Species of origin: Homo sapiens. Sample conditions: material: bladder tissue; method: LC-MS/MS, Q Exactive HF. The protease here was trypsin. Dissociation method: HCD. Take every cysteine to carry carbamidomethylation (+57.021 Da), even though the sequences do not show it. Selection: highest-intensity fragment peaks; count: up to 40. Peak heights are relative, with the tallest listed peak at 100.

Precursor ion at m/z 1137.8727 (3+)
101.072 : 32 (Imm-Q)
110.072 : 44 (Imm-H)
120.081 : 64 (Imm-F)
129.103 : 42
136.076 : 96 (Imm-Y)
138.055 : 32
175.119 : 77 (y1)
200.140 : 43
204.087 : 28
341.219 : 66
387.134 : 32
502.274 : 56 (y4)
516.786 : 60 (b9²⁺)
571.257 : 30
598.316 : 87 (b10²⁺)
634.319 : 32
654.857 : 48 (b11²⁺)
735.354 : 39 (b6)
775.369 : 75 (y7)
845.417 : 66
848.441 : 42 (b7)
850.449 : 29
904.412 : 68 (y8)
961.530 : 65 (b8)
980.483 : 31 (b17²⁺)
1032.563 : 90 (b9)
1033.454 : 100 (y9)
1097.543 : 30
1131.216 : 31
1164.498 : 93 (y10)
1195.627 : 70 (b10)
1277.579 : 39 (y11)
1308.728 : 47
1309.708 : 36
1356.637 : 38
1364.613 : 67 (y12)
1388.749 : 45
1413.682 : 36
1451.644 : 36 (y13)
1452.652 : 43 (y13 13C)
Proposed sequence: AFIHHELLAYLYSSADQSSLMEESADQAQR with an M+1 precursor (0.90)
Modifications: none; Monoisotopic mass: 3409.5885 Da; Share of listed intensity explained: 68%; Protein match: Dynamin-2 (DNM2, P50570); Residues: 689-718; Species: Homo sapiens; Observed mass: 3410.596 Da (M+1 peak); Residues the ladder does not order: A1-E6, Y12-Q17, S24-D26, Q27-Q29